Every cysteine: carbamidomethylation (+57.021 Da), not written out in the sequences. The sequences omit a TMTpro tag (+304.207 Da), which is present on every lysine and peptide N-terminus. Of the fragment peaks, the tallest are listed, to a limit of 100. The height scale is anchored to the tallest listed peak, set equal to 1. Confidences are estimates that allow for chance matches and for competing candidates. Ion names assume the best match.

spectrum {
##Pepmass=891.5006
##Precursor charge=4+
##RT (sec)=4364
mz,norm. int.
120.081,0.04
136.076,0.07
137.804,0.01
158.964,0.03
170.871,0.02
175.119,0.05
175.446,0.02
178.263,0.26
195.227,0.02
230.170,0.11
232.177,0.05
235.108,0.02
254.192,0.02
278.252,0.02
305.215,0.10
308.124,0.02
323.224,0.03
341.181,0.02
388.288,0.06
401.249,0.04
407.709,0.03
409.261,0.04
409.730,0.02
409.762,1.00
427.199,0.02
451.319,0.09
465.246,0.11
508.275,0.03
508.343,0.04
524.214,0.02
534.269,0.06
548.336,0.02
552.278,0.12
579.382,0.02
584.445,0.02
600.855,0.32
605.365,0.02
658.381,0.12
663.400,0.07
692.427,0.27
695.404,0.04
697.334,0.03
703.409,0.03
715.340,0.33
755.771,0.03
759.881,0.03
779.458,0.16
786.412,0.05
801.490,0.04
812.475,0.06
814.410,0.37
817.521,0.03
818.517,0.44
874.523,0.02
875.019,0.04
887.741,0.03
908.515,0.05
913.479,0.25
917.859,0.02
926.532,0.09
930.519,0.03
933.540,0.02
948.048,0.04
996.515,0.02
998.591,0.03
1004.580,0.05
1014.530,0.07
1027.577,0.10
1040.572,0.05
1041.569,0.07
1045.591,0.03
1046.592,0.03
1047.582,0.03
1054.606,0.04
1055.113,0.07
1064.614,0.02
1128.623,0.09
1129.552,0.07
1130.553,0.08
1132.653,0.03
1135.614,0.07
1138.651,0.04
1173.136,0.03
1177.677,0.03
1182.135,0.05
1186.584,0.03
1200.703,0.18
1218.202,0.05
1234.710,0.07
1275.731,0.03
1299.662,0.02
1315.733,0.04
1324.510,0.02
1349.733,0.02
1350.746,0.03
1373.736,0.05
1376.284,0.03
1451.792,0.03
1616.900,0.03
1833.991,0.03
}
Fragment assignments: 175.119 y(1), 818.517 y(4), 409.762 y(4)++, 933.540 y(5), 1004.580 y(6), 1200.703 y(8), 600.855 y(8)++, 1315.733 y(9), 874.523 y(10)++, 948.048 y(11)++, 1054.606 y(13)++, 703.409 y(13)+++, 1132.653 y(15)++, 465.246 b(1), 552.278 b(2), 715.340 b(3), 814.410 b(4), 913.479 b(5), 1014.530 b(6), 1129.552 b(7), 1186.584 b(8), 1299.662 b(9), 1182.135 b(16)++, 801.490 y(4)-NH3, 401.249 y(4)-NH3++, 534.269 b(2)-H2O, 697.334 b(3)-H2O, 996.515 b(6)-H2O, 1173.136 b(16)-H2O++, 786.412 a(4), 548.336 internal-KD, 695.404 internal-FKD, 120.081 imm F, 136.076 imm Y, 305.215 intact tag, 875.019 y(10)++ isotope, 1055.113 y(13)++ isotope, 1130.553 b(7) isotope
Best candidate: CSYVVTN(deam)GLGVNVFKDPVADPNKR
Confidence: 85%
PTMs: deamidation on N7 | Theoretical neutral mass: 3561.9435 Da | Explained intensity: 59% | Backbone bonds with an ion: 18 of 23 | Protein match: Nicotinamide phosphoribosyltransferase (Nampt, Q99KQ4) | Protein's organism: Mus musculus | Measured neutral mass: 3561.973 Da | Order not fixed by the main ion series: G10-V11, N12-V13, P17-V18, P21-K23

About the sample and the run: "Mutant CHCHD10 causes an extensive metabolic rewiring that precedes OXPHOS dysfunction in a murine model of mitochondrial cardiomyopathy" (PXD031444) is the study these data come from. Organism(s): Mus musculus. Protein cleavage by trypsin. Spectra from Orbitrap Fusion Lumos, fragmentation method HCD.